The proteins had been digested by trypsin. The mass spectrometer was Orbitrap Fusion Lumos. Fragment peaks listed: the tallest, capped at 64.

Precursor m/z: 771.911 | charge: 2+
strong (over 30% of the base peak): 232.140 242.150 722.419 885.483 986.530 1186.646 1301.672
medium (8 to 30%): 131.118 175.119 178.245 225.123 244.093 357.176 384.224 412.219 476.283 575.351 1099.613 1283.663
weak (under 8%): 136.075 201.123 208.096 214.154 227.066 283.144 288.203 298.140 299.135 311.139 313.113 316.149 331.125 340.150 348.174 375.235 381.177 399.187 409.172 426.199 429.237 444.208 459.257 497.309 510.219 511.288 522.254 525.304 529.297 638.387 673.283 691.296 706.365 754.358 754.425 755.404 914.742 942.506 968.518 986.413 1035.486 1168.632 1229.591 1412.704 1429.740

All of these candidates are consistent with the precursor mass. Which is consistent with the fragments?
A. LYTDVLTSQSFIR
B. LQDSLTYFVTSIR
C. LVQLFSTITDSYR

Candidate B. Count the b and y ions that match: 3 for A, 15 for B and 3 for C.

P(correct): 99%
Marked peaks: y(1) +R = 175.119, y(2) +I = 288.203, y(3) +S = 375.235, y(4) +T = 476.283, y(5) +V = 575.351, y(6) +F = 722.419, y(7) +Y = 885.483, y(8) +T = 986.530, y(9) +L = 1099.613, y(10) +S = 1186.646, y(11) +D = 1301.672, y(12) +Q = 1429.740, b(2) +LQ = 242.150, b(3) +D = 357.176, b(4) +S = 444.208, y(4)-NH3 = 459.257, y(8)-H2O = 968.518, y(10)-H2O = 1168.632, y(11)-H2O = 1283.663, y(12)-NH3 = 1412.704, y(12)-H2O^2+ = 706.365, b(2)-NH3 = 225.123, b(3)-NH3 = 340.150, b(4)-H2O = 426.199, a(2) = 214.154, int SL = 201.123, int QD = 244.093, int YF-CO = 283.144, int DSL-H2O = 298.140, int YF = 311.139, int QDS-H2O = 313.113, int DSL = 316.149, int QDS = 331.125, Y immonium = 136.075